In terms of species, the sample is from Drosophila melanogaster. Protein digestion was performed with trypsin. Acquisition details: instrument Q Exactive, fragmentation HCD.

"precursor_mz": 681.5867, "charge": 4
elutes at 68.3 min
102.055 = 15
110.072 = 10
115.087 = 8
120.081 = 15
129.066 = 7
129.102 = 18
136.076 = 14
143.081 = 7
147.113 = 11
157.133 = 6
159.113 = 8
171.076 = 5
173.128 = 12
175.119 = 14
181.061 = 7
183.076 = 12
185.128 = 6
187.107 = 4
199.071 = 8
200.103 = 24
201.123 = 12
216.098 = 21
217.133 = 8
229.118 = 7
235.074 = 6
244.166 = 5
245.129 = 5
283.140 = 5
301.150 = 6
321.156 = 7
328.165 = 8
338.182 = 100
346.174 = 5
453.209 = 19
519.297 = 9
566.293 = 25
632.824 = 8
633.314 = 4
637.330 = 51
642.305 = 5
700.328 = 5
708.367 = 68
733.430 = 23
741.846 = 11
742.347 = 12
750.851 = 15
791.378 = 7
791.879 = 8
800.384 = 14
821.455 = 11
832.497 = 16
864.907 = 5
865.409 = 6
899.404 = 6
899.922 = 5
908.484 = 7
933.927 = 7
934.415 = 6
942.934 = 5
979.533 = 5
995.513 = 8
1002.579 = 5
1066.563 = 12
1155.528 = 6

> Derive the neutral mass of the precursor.
Result 2722.318 Da; calc: (m/z − 1.00728) × 4.

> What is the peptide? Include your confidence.
AQN[+0.9840]GKPAKDDEPFTVESSLAALDYR
Est. probability: 0.85
Lower-ranked matches: something unlisted, probability 0.15

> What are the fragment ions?
102.06  imm. E
115.09  internal AA-CO
120.08  imm. F
136.08  imm. Y
143.08  internal AA
157.13  internal LA-CO
173.13  internal TV-CO
175.12  y1
183.08  b2-NH3
185.13  internal LA
200.10  b2
201.12  internal TV
217.13  internal PF-CO
229.12  internal VE
245.13  internal PF
301.15  internal N[+0.9840]GK
321.16  y2-NH3
338.18  y2
346.17  y6-NH3²⁺
453.21  y3
566.29  y4
637.33  y5
700.33  b13²⁺
708.37  y6
741.85  b14-H2O²⁺
742.35  b14-H2O²⁺ M+1
750.85  b14²⁺
791.38  b15-H2O²⁺
791.88  b15-NH3²⁺
800.38  b15²⁺
821.46  y7
864.91  b16²⁺
865.41  b16²⁺ M+1
908.48  y8
942.93  b18-H2O²⁺
995.51  y9
1155.53  b11

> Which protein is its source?
Probable ATP-dependent RNA helicase pitchoune (pit, Q9VD51), residues 156 to 180.